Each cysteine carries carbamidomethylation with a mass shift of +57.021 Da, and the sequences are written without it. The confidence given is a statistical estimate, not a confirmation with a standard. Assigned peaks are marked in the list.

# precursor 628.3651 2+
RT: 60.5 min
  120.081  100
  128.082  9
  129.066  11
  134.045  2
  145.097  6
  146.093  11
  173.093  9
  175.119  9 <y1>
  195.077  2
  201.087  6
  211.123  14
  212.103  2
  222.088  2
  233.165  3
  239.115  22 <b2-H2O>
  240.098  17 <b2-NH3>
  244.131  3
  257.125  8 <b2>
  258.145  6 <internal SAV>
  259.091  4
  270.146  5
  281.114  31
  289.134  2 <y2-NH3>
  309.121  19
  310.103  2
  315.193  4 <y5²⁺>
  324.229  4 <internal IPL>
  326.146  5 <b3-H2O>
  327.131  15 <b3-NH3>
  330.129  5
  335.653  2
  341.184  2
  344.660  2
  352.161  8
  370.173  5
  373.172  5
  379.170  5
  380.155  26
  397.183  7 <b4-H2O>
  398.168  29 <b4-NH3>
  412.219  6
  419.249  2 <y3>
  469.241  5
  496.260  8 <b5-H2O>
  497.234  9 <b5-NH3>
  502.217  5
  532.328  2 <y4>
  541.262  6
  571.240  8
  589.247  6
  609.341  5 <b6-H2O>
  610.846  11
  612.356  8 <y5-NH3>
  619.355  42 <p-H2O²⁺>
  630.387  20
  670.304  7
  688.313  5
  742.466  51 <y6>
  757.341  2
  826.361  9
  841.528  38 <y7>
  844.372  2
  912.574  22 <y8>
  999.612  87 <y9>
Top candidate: QQSAVIPLLMR, 99%
Molecular formula: C55H98N16O15S
Theoretical neutral mass: 1254.7118 Da
Precursor error: +3.0 ppm
Intensity explained: 51%
Cleavages seen: 8 of 10
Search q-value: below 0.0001
Taxon: Brucella abortus
Observed mass: 1254.716 Da

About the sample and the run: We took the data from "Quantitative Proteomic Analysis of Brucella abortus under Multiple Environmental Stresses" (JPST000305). This sample is of Brucella abortus origin. Conditions of this sample: strain: 104-M; material: cells. Protease for the digest: trypsin. These spectra were measured on Q Exactive.